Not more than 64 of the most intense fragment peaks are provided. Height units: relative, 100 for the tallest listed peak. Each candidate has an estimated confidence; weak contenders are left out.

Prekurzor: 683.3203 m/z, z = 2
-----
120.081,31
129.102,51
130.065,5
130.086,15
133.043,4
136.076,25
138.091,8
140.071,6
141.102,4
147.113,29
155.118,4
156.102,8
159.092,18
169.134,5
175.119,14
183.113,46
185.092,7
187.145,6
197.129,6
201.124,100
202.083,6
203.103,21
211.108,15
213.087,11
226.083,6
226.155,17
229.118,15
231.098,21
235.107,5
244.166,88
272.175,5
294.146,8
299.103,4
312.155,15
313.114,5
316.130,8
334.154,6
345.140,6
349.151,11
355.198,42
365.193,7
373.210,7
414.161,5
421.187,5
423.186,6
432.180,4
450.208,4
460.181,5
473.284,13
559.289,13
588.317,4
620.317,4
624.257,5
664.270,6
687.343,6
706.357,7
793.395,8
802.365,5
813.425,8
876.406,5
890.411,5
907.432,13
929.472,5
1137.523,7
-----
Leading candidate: EVTENSFWEPK (confidence 0.99)
Modifications: none
Theoretical neutral mass: 1364.6248 Da
Intensity explained: 69%
Backbone bonds with an ion: 8 of 10
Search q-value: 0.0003
Ion assignments: a(2) (201.124) | y(2) (244.166) | y(1)-H2O (129.102) | y(3)-H2O (355.198) | immonium F (120.081) | y(1) (147.113) | internal-TE (231.098) | internal-TE-CO (203.103) | immonium W (159.092) | y(2)-H2O (226.155) | b(3)-H2O (312.155) | b(2)-H2O (211.108) | b(2) (229.118) | y(1)-NH3 (130.086) | y(7) (907.432) | y(4) (559.289) | internal-NSF (349.151) | internal-TE-H2O (213.087) | internal-WE (316.130) | y(6) (793.395) | y(5) (706.357) | y(9) (1137.523) | y(3) (373.210) | internal-FW (334.154) | internal-NS (202.083) | internal-TEN (345.140) | internal-SF (235.107) | internal-SFW (421.187) | y(7)-NH3 (890.411)

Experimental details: enzyme=trypsin. Note that the data were acquired on Q Exactive with HCD fragmentation.